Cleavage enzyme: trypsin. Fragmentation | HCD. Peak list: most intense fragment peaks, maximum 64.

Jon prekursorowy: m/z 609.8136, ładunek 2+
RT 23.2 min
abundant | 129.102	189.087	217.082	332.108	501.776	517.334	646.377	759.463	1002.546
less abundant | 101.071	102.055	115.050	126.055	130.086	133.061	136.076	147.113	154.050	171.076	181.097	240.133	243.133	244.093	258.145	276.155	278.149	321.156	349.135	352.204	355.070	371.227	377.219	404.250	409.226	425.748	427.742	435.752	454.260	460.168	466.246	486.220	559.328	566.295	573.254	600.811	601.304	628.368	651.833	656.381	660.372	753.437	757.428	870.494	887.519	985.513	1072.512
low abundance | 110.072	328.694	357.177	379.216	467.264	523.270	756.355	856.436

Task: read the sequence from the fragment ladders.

Precursor: m/z 609.8136; charge: 2+; neutral mass: 1217.613 Da.

Stepping through the y ions from the C-terminus, beginning from water plus a proton (19.018):
y1 147.113: +128.095 = K
y2 276.155: +129.042 = E
y3 404.250: +128.095 = K
y4 517.334: +113.084 = L/I
y5 646.377: +129.043 = E
y6 759.463: +113.086 = L/I
y7 887.519: +128.056 = Q
y8 1002.546: +115.027 = D
Taking the last y ion from MH+ leaves 216.07 = maybe D + T, or E + S; order not shown

Beginning at a proton (1.007), read the b ions from the N-terminus:
b2 217.082: +216.075 = maybe D + T, or E + S; order not shown
b3 332.108: +115.026 = D
b4 460.168: +128.060 = Q
b5 573.254: +113.086 = L/I
b? 1072.512: +499.258 = a gap, left open
From the last b ion to the whole peptide (MH+ - H2O): 128.10 = K

Result: [216.075 Da]DQLELKEK, incomplete where a mass is shown. Read L as L or I.

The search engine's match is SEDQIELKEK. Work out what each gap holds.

The gap of 216.075 is SE, calculated 216.075.
Total: 1217.614 Da calculated, 1217.613 Da from the precursor.

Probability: 0.99
Labelled peaks:
m/z 101.071: imm Q
m/z 102.055: imm E
m/z 129.102: y1-H2O+
m/z 130.086: y1-NH3+
m/z 147.113: y1+
m/z 189.087: a2+
m/z 217.082: b2+
m/z 243.133: internal IE
m/z 244.093: internal DQ
m/z 258.145: y2-H2O+
m/z 276.155: y2+
m/z 332.108: b3+
m/z 357.177: internal DQI
m/z 371.227: y6-H2O++
m/z 404.250: y3+
m/z 435.752: y7-NH3++
m/z 460.168: b4+
m/z 486.220: internal EDQI
m/z 501.776: y8++
m/z 517.334: y4+
m/z 566.295: y9++
m/z 573.254: b5+
m/z 600.811: prec-H2O++
m/z 601.304: prec-NH3++
m/z 628.368: y5-H2O+
m/z 646.377: y5+
m/z 759.463: y6+
m/z 870.494: y7-NH3+
m/z 887.519: y7+
m/z 985.513: y8-NH3+
m/z 1002.546: y8+
m/z 1072.512: b9+